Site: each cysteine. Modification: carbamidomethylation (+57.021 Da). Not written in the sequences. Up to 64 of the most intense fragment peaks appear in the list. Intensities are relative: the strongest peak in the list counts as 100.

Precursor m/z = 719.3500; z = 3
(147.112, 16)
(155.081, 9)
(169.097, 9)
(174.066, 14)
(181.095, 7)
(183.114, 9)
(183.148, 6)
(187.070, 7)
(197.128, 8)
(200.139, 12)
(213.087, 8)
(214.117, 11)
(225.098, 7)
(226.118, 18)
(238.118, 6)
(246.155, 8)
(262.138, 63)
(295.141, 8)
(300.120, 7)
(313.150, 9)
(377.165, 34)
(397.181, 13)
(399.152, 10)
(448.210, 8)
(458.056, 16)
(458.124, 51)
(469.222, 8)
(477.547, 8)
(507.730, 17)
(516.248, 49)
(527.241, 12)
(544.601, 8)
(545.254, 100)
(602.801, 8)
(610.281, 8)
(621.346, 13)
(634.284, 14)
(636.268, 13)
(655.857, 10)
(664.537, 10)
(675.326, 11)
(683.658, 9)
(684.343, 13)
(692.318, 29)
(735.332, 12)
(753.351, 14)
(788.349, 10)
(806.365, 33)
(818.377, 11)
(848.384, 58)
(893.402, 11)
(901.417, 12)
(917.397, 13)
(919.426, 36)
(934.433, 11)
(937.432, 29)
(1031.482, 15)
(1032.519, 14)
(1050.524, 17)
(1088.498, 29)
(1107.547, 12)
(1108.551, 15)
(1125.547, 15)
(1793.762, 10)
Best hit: ESVNSHVTTLGPQNFPAN[Deamidated]DK
Confidence in the match: 99%
Mods: deamidation on N18; Elemental formula: C92H142N26O34; Monoisotopic mass: 2155.0182 Da; Bonds covered: 10 of 19; Protein: DnaJ homolog subfamily C member 10 (DNAJC10, Q8IXB1); Protein positions: 449-468; Taxon: Homo sapiens; Stretches of unproven order: E1-V7, T8-L10, P16-A17
Fragment matches:
y1: 147.112
internal-GP: 155.081
internal-PA: 169.097
internal-AN[Deamidated]: 187.070
internal-VN: 214.117
internal-SH: 225.098
internal-PQ: 226.118
y2: 262.138
y3: 377.165
internal-GPQN: 397.181
internal-PAN[Deamidated]D: 399.152
b9-H2O++: 469.222
y9-NH3++: 507.730
y9++: 516.248
y5-H2O: 527.241
y5: 545.254
b12-H2O++: 602.801
b6-H2O: 636.268
y6: 692.318
b7-H2O: 735.332
b7: 753.351
y7-H2O: 788.349
y7: 806.365
y8-NH3: 917.397
y8: 934.433
b9-H2O: 937.432
y9: 1031.482
b10-H2O: 1050.524
y10: 1088.498
b11-H2O: 1107.547
b11-H2O isotope: 1108.551
b11: 1125.547

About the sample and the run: The sample comes from Homo sapiens. Conditions of this sample: strain: U2OS; material: whole cell lysate; method: SILAC (light vs heavy arginine), Q Exactive Top10 DDA. The proteins were cleaved with trypsin. Fragmentation = HCD.